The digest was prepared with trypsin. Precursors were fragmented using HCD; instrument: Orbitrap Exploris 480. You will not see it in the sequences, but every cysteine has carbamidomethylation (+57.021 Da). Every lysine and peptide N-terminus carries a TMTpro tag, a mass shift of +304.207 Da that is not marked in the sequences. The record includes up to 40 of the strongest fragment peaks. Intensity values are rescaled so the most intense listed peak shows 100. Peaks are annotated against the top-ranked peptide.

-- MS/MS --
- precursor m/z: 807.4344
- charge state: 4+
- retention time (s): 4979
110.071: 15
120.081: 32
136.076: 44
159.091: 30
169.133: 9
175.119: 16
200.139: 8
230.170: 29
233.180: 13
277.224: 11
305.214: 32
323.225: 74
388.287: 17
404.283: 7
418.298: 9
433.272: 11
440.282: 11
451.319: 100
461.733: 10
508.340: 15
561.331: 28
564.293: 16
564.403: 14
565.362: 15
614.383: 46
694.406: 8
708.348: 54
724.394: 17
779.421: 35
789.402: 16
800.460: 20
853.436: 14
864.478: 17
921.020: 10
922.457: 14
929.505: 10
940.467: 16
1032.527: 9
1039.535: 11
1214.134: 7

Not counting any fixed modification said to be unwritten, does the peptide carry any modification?
Nope.

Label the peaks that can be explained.
immonium Y 136.076
immonium W 159.091
whole tag 305.214
b1 433.272
y1 451.319
b2 561.331
y2 614.383
b3 724.394
y3 800.460
b4 853.436
b10++ 864.478
b11++ 921.020
b5-H2O 922.457
y4 929.505
b5 940.467
b6 1039.535
b16++ 1214.134

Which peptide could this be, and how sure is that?
1. QQYESVAAKNLQEAEEWYK: 99%

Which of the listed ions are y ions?
y1, y2, y3 and y4.

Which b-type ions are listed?
b1, b2, b3, b4, b5, b6, b10, b11 and b16.

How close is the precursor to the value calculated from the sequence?
From the calculated m/z, 807.4355, an error of -1.3 ppm follows.

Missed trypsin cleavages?
Cleavage did not occur after K9; the total is 1.